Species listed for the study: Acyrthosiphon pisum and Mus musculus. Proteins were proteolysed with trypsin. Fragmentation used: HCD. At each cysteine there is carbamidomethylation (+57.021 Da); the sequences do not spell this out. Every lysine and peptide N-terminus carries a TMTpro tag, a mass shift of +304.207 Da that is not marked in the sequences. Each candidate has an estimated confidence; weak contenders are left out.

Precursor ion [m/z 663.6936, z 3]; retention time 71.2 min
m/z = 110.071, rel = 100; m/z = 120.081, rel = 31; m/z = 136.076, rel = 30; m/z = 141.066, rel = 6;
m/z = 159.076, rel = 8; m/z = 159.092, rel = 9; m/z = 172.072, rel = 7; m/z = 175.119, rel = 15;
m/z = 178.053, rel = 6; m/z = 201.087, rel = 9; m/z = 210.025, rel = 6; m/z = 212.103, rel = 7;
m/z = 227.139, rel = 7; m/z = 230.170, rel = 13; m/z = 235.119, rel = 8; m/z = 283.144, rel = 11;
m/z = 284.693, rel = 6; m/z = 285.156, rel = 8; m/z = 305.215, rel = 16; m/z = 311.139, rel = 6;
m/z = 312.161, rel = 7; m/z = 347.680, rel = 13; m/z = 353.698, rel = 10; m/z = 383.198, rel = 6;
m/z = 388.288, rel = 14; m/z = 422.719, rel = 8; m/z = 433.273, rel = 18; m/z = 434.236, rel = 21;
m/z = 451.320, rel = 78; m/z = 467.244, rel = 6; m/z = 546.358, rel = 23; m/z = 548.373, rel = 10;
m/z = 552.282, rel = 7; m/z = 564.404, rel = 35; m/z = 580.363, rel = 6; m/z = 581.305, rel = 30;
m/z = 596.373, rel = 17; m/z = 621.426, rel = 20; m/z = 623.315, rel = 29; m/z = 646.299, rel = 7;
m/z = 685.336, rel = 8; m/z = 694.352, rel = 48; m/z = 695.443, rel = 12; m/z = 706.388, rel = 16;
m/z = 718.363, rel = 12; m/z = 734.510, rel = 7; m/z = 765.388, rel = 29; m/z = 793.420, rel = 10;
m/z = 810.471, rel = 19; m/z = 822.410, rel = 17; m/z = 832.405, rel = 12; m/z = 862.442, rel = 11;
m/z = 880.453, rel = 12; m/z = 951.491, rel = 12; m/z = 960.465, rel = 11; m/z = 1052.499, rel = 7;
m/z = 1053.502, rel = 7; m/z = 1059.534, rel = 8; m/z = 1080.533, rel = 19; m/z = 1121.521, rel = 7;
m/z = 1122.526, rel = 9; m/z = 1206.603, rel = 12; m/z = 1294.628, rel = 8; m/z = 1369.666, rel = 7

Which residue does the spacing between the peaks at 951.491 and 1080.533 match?
Taking the difference yields 129.042, in agreement with glutamate (E), residue mass 129.043.

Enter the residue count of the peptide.
12 residues long.

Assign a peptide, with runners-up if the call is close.
QLCSSAEVDMIK (very high)

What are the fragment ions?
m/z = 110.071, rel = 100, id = none; m/z = 120.081, rel = 31, id = none; m/z = 136.076, rel = 30, id = none; m/z = 141.066, rel = 6, id = none;
m/z = 159.076, rel = 8, id = none; m/z = 159.092, rel = 9, id = none; m/z = 172.072, rel = 7, id = none; m/z = 175.119, rel = 15, id = none;
m/z = 178.053, rel = 6, id = none; m/z = 201.087, rel = 9, id = none; m/z = 210.025, rel = 6, id = none; m/z = 212.103, rel = 7, id = none;
m/z = 227.139, rel = 7, id = none; m/z = 230.170, rel = 13, id = none; m/z = 235.119, rel = 8, id = none; m/z = 283.144, rel = 11, id = none;
m/z = 284.693, rel = 6, id = none; m/z = 285.156, rel = 8, id = none; m/z = 305.215, rel = 16, id = tag ion; m/z = 311.139, rel = 6, id = none;
m/z = 312.161, rel = 7, id = none; m/z = 347.680, rel = 13, id = none; m/z = 353.698, rel = 10, id = none; m/z = 383.198, rel = 6, id = none;
m/z = 388.288, rel = 14, id = none; m/z = 422.719, rel = 8, id = none; m/z = 433.273, rel = 18, id = b1; m/z = 434.236, rel = 21, id = none;
m/z = 451.320, rel = 78, id = y1; m/z = 467.244, rel = 6, id = none; m/z = 546.358, rel = 23, id = b2; m/z = 548.373, rel = 10, id = none;
m/z = 552.282, rel = 7, id = none; m/z = 564.404, rel = 35, id = y2; m/z = 580.363, rel = 6, id = none; m/z = 581.305, rel = 30, id = none;
m/z = 596.373, rel = 17, id = none; m/z = 621.426, rel = 20, id = none; m/z = 623.315, rel = 29, id = none; m/z = 646.299, rel = 7, id = none;
m/z = 685.336, rel = 8, id = none; m/z = 694.352, rel = 48, id = none; m/z = 695.443, rel = 12, id = y3; m/z = 706.388, rel = 16, id = b3;
m/z = 718.363, rel = 12, id = none; m/z = 734.510, rel = 7, id = none; m/z = 765.388, rel = 29, id = none; m/z = 793.420, rel = 10, id = b4;
m/z = 810.471, rel = 19, id = y4; m/z = 822.410, rel = 17, id = none; m/z = 832.405, rel = 12, id = none; m/z = 862.442, rel = 11, id = b5-H2O;
m/z = 880.453, rel = 12, id = b5; m/z = 951.491, rel = 12, id = b6; m/z = 960.465, rel = 11, id = none; m/z = 1052.499, rel = 7, id = none;
m/z = 1053.502, rel = 7, id = none; m/z = 1059.534, rel = 8, id = none; m/z = 1080.533, rel = 19, id = b7; m/z = 1121.521, rel = 7, id = none;
m/z = 1122.526, rel = 9, id = none; m/z = 1206.603, rel = 12, id = none; m/z = 1294.628, rel = 8, id = b9; m/z = 1369.666, rel = 7, id = none

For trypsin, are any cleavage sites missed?
There are none.

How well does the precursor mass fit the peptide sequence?
Theory gives m/z 663.6929; the error is then +1.1 ppm.

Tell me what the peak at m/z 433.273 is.
m/z 433.273 is labelled b1, which refers to the first residue (Q), charge 1+.

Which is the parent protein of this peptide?
Dedicator of cytokinesis protein 9 (Dock9, Q8BIK4, Mus musculus), residues 1950 to 1961.